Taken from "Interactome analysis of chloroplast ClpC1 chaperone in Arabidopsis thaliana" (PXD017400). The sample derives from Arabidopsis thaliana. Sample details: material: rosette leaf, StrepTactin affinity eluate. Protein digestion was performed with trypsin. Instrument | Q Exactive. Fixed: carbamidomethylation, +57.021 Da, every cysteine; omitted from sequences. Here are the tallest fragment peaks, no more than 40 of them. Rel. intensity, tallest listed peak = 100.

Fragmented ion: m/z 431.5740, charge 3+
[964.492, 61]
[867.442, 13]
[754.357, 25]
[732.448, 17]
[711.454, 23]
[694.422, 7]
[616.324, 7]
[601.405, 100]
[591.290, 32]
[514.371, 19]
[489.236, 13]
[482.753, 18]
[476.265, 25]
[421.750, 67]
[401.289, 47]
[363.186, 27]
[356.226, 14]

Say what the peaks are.
363.186 = y3, 476.265 = y4, 482.753 = y8^2+, 489.236 = int. PLYD, 591.290 = y5, 754.357 = y6, 867.442 = y7, 964.492 = y8

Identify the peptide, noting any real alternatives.
LSKPLYDLMGR
Est. probability: 99%

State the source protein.
NEDD8-activating enzyme E1 catalytic subunit (ECR1, O65041), residues 399 to 409 (other genes whose proteins hold it: 3).

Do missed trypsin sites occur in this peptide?
Missed sites: 0.

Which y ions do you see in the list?
y3, y4, y5, y6, y7 and y8.